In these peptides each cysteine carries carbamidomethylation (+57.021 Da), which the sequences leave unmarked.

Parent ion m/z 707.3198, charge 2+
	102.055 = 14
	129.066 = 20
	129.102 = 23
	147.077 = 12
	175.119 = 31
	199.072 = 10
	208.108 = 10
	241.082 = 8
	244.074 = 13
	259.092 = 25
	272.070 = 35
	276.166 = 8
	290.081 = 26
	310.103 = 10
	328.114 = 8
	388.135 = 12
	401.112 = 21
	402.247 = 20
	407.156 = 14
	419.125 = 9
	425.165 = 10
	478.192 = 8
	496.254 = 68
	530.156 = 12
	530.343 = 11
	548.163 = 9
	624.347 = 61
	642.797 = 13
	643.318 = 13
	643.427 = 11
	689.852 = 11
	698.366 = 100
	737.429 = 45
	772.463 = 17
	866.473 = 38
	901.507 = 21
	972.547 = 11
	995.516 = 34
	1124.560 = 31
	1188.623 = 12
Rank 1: ECEEEIKGYTR
Probability correct: 0.99
Mods: only the fixed ones; Chemical formula: C58H92N16O23S; Precursor mass error: +0.6 ppm; Share of listed intensity explained: 58%; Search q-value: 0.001; Neutral mass: 1412.625 Da; Peptide ends: one end was not made by the enzyme
Peak annotations: 496.25: y4, 624.35: y5, 737.43: y6, 866.47: y7, 272.07: b2-18, 995.52: y8, 175.12: y1, 1124.56: y9, 290.08: b2, 259.09: internal EE, 401.11: b3-18, 102.06: a1, 642.80: y10^2, 530.16: b4-18, 388.14: internal EEE, 419.13: b3, 548.16: b4, 276.17: y2, 241.08: internal EE-18

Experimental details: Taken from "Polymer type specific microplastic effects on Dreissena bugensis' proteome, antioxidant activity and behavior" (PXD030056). Derived from Dreissena rostriformis bugensis. Experimental condition: material: digestive gland. Proteins were cut into peptides with trypsin. The experiment used Q Exactive HF-X as its mass spectrometer.